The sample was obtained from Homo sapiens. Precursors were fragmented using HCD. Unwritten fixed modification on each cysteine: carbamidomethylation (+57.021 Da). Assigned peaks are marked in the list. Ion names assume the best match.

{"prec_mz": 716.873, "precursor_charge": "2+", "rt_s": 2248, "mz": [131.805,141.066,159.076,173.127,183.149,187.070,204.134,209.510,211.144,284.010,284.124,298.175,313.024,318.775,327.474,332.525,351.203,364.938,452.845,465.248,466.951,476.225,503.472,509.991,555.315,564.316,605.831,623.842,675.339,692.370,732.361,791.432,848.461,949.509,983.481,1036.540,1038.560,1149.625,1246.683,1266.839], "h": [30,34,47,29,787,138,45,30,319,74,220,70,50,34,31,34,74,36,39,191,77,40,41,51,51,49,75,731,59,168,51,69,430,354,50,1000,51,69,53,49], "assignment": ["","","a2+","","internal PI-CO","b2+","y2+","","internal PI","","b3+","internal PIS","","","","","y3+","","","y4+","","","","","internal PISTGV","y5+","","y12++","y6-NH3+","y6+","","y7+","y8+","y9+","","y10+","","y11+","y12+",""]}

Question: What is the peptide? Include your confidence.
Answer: GEPISTGVQVNFGK (confident)

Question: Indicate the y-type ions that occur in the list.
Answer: y2, y3, y4, y5, y6, y7, y8, y9, y10, y11 and y12.

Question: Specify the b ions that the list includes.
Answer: b2 and b3.